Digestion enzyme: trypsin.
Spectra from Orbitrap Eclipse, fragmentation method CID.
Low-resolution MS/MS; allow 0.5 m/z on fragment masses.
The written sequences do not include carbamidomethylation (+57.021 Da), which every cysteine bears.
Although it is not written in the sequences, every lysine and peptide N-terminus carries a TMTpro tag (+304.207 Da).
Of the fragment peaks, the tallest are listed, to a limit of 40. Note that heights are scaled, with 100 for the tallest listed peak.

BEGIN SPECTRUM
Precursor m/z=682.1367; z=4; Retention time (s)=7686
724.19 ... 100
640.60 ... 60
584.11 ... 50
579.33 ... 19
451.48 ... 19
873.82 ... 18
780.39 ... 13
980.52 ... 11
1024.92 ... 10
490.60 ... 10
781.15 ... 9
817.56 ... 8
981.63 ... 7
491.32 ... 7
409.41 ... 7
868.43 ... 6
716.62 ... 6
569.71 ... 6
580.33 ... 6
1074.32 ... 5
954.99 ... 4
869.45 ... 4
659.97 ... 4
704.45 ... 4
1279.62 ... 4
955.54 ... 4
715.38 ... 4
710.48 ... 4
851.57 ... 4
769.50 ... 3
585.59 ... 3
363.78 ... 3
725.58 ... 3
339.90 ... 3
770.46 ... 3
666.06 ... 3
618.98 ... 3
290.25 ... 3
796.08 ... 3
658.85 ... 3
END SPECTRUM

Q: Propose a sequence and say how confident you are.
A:
* AAPCIYWLPLTESQIVQK | 0.99

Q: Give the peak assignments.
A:
290.25 → y2++
339.90 → y3++
451.48 → y1
579.33 → y2
580.33 → y2 isotope
584.11 → b7++
618.98 → y8++
640.60 → b8++
704.45 → b4
724.19 → y10++
780.39 → y11++
796.08 → b11++
817.56 → b5
851.57 → b12-H2O++
873.82 → y12++
954.99 → y13++
980.52 → b6
981.63 → b6 isotope
1024.92 → b15++
1074.32 → b16++
1279.62 → b8

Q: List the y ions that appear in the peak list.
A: y1, y2, y3, y8, y10, y11, y12 and y13.

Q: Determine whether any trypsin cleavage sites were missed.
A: No, none.

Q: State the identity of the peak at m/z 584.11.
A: m/z 584.11 = b7++; the first 7 residues (AAPCIYW), charge 2+.